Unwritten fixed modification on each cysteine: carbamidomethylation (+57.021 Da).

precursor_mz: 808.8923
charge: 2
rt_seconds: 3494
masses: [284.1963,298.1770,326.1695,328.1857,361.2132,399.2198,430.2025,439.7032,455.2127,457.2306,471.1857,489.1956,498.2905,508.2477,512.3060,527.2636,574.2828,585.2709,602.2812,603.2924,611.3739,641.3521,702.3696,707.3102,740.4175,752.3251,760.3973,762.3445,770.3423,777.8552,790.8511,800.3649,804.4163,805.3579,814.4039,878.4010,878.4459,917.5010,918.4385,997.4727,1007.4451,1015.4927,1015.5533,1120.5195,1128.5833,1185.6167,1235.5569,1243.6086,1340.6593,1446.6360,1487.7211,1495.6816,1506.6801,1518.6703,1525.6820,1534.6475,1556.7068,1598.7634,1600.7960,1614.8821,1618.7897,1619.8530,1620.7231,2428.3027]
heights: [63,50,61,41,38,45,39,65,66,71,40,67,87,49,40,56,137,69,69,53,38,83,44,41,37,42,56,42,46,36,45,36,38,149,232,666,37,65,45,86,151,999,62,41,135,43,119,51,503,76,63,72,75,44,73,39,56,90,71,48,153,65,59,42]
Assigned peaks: y5 (585.2709); y7 +GY (805.3579); y8 +I (918.4385); y9 +P (1015.4927); y9++ (508.2477); y10 +I (1128.5833); y11 +D (1243.6086); y12 +P (1340.6593); y13 +F (1487.7211); b4 (489.1956); b5 +I (602.2812); y9-H2O (997.4727); b4-H2O (471.1857); a5 (574.2828); precursor-NH3++ (800.3649); int PDI (326.1695)
Match: EFPDIPIGYSGHER, 99%
Mods: none; Formula: C73H105N19O23; Explained intensity: 41%; Precursor neutral mass: 1615.770 Da

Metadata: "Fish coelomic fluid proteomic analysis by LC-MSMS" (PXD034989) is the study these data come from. Enzyme: trypsin. The instrument used was timsTOF Pro.